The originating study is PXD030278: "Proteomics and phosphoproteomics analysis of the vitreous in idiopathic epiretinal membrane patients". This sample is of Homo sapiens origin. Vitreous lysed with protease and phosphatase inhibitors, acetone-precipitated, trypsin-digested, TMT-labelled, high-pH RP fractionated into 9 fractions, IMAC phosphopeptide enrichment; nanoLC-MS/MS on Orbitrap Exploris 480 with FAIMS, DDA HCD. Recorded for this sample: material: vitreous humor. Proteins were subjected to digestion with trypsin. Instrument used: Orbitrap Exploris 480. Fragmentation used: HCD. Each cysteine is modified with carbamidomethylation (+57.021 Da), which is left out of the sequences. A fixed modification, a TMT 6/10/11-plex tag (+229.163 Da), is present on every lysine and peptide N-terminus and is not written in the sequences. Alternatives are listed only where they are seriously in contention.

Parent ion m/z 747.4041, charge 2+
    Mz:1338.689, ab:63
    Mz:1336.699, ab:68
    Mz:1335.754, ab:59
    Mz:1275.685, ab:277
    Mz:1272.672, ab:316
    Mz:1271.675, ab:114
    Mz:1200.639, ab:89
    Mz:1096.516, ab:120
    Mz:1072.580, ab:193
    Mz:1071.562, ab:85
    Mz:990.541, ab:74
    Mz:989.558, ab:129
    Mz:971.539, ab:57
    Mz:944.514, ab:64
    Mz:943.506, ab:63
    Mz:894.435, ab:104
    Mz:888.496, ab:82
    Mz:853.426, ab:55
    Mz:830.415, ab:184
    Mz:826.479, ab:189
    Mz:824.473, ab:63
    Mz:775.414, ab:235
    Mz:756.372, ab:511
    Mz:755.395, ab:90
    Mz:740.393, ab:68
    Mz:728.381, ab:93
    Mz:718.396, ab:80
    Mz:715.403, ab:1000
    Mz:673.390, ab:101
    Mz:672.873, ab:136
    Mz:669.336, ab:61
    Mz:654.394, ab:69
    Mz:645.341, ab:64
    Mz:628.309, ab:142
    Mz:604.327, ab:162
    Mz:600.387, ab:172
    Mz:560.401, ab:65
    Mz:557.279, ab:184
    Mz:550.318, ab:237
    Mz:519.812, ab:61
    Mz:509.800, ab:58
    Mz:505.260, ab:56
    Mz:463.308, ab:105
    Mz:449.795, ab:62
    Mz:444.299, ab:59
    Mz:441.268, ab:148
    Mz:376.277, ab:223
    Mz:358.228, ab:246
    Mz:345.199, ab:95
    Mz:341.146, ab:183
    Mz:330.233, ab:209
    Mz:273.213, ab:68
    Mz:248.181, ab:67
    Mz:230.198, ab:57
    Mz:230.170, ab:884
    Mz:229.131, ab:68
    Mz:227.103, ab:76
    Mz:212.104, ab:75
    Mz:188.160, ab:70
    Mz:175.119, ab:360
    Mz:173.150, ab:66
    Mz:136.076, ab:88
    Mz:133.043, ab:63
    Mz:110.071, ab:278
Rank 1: QM(ox)YPELQIAR
Certainty: 99%
Modifications: oxidation on M2
Molecular formula: C63[13C]4H109N16[15N]O19S
Precursor mass error: +1.7 ppm
Intensity explained: 44%
Bond coverage: 5 of 9
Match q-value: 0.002
Observed mass: 1492.794 Da
Residues the ladder does not order: P4-E5, L6-A9
Fragment matches:
m/z 136.076: immonium Y
m/z 175.119: y1
m/z 229.131: y2-NH3
m/z 230.170: intact tag
m/z 330.233: a1
m/z 358.228: b1
m/z 441.268: b2-CH4SO
m/z 505.260: b2
m/z 600.387: y5
m/z 604.327: b3-CH4SO
m/z 715.403: prec-CH4SO²⁺
m/z 826.479: y7
m/z 894.435: b5
m/z 943.506: b6-CH4SO
m/z 944.514: b6-CH4SO iso1
m/z 971.539: y8-H2O
m/z 989.558: y8
m/z 1071.562: b7-CH4SO
m/z 1072.580: y9-CH4SO